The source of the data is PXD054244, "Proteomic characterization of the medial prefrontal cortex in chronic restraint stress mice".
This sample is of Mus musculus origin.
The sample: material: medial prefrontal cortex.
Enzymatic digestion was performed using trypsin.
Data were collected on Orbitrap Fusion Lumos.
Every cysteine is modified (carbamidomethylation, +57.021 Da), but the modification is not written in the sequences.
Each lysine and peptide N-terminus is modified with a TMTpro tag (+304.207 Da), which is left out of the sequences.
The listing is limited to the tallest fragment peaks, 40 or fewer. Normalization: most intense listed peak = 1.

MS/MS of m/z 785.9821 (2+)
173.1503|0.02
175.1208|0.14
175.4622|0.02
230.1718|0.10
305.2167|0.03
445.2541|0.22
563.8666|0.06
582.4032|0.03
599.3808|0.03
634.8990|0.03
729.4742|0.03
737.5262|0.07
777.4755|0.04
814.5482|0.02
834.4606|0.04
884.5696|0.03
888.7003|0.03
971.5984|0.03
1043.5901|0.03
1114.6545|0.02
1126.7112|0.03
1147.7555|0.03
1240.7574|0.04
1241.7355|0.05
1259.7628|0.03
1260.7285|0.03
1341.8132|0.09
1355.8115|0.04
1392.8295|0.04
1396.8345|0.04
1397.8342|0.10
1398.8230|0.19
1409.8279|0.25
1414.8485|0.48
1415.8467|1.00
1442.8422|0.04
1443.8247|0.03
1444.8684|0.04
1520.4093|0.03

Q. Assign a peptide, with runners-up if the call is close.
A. KFIEAAQR (98%)

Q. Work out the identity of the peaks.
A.
y1+ 175.1208
y4+ 445.2541
y7+ 834.4606
b1+ 737.5262
b2+ 884.5696
b4+ 1126.7112
b4++ 563.8666
b5++ 599.3808
b6++ 634.8990
b7+ 1396.8345
p-NH3++ 777.4755
whole tag 305.2167

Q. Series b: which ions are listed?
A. b1, b2, b4, b5, b6 and b7.